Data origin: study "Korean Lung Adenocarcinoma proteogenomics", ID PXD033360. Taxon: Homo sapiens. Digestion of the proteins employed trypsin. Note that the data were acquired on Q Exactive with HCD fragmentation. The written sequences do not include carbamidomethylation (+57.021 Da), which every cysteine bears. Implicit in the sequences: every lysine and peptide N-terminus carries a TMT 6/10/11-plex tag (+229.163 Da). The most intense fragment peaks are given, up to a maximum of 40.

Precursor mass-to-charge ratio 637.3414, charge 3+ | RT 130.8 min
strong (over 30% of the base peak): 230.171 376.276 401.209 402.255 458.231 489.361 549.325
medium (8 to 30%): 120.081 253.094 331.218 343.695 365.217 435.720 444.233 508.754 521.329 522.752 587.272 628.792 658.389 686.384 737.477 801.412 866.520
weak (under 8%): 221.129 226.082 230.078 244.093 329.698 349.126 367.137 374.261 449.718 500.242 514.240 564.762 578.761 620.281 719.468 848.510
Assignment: TAFHDNEETFLK
ID confidence: 0.99
Mods: only the fixed ones
Chemical formula: C81[13C]8H134N18[15N]2O26
Theoretical neutral mass: 1908.9987 Da
Bond coverage: 10 of 11
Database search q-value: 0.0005
From protein: Albumin (ALB, P02768)
Position in protein: 149-160
Species: Homo sapiens
Precursor neutral mass: 1909.002 Da
Peptide ends: one end was not made by the enzyme
Stretches of unproven order: T9-F10
Annotation: 549.33: b3; 376.28: y1; 401.21: b5++; 489.36: y2; 402.26: b2; 458.23: b6++; 230.17: whole tag; 737.48: y4; 522.75: b7++; 521.33: a3; 343.70: b4++; 587.27: b8++; 686.38: b4; 801.41: b5; 628.79: b9-H2O++; 331.22: b1; 120.08: F immonium; 658.39: a4; 253.09: HD internal; 866.52: y5; 578.76: b8-NH3++; 514.24: b7-NH3++; 230.08: DN internal; 374.26: a2; 449.72: b6-NH3++; 244.09: NE internal; 226.08: NE-H2O internal; 367.14: HDN internal; 719.47: y4-H2O; 848.51: y5-H2O